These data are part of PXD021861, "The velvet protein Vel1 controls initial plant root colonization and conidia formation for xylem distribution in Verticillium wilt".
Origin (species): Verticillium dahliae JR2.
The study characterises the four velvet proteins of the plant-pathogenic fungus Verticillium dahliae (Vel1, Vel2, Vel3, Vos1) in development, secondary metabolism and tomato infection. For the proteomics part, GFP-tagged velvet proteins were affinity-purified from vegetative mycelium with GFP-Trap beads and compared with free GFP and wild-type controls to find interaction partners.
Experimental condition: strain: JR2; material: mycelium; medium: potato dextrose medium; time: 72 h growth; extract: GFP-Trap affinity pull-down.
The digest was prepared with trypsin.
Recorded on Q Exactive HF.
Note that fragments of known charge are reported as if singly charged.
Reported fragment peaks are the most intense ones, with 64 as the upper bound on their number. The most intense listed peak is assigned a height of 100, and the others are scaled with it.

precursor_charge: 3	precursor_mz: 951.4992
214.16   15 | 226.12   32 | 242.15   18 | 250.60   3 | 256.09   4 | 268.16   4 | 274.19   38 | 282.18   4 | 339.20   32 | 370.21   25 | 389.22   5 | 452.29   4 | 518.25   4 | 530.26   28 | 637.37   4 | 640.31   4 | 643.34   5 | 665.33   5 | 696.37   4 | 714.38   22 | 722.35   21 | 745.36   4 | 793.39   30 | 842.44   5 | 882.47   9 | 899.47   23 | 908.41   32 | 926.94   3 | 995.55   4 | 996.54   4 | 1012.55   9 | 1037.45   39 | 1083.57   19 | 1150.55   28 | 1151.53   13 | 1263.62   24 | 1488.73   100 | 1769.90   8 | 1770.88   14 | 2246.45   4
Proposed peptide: (+57.02)-LAQPLGFDIAPALPQLLEDAGFEDVR, probability 0.70; anything else, probability 0.30
Neutral mass: 2851.476 Da
Assigned peaks:
274.19	y2 +VR
389.22	y3 +D
518.25	y4 +E
665.33	y5 +F
722.35	y6 +G
793.39	y7 +A
908.41	y8 +D
1037.45	y9 +E
1150.55	y10 +L
1263.62	y11 +L
1488.73	y13 +PQ
1769.90	y16 +PAL
242.15	b2 +(+57.02)-LA
370.21	b3 +Q
637.37	b6 +PLG
899.47	b8 +FD
1012.55	b9 +I
1083.57	b10 +A
214.16	a2
226.12	int QP
268.16	int PLG
282.18	int IAP
339.20	int QPL
530.26	int PLGFD
643.34	int PLGFDI